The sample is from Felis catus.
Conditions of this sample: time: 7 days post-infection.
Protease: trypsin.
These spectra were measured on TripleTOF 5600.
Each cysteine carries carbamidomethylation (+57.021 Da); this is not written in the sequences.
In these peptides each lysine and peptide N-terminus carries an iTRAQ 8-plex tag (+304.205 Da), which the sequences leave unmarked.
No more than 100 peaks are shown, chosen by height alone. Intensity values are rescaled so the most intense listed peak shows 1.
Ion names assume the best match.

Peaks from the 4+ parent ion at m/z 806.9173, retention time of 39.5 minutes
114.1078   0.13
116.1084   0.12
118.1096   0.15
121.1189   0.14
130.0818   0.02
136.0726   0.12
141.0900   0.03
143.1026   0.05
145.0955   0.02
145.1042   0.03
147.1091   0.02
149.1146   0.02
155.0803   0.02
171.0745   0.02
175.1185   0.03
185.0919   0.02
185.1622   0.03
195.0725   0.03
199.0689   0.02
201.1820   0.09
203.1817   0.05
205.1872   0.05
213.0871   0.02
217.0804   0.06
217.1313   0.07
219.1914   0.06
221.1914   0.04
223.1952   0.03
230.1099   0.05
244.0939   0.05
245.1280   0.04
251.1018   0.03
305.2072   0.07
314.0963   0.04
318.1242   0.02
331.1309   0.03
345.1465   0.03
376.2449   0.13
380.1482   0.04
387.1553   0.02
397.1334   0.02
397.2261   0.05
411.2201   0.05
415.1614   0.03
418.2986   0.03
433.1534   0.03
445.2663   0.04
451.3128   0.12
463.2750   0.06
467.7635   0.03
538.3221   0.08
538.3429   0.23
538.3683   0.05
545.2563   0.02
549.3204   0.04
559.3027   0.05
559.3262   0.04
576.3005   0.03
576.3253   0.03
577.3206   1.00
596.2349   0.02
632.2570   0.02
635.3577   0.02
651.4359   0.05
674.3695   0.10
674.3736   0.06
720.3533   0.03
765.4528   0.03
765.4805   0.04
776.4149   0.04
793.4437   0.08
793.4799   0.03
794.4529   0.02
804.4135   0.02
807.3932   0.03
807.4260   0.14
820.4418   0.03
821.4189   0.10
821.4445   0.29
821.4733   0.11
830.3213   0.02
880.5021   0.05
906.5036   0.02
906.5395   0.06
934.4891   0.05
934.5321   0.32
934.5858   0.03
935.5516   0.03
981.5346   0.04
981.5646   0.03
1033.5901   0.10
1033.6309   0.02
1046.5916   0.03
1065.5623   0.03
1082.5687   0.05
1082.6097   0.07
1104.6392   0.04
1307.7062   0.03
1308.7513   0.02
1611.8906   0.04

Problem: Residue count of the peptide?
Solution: Number of residues: 24.

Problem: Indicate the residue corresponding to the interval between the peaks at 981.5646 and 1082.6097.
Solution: The separation is 101.0451, consistent with threonine (T) at residue mass 101.0477.

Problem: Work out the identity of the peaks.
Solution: 451.3128 -> y1 +K | 538.3429 -> y2 +S | 651.4359 -> y3 +L | 765.4805 -> y4 +N | 880.5021 -> y5 +D | 981.5646 -> y6 +T | 1082.6097 -> y7 +T | 376.2449 -> b1 +A | 463.2750 -> b2 +S | 577.3206 -> b3 +N | 674.3736 -> b4 +P | 821.4445 -> b5 +F | 934.5321 -> b6 +L | 1033.5901 -> b7 +V | 1104.6392 -> b8 +A | 1065.5623 -> y7-NH3 | 445.2663 -> b2-H2O | 559.3027 -> b3-H2O | 804.4135 -> b5-NH3 | 549.3204 -> a3 | 793.4437 -> a5 | 199.0689 -> internal-SE-H2O | 217.0804 -> internal-SE | 217.1313 -> internal-PF-CO | 244.0939 -> internal-QD | 245.1280 -> internal-PF | 433.1534 -> internal-DSET | 136.0726 -> imm. Y | 114.1078 -> reporter ion | 116.1084 -> reporter ion | 118.1096 -> reporter ion | 121.1189 -> reporter ion | 794.4529 -> a5 13C

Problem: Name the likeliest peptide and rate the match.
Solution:
  ASNPFLVATQDSETDYVTTDNLSK (confidence 99%)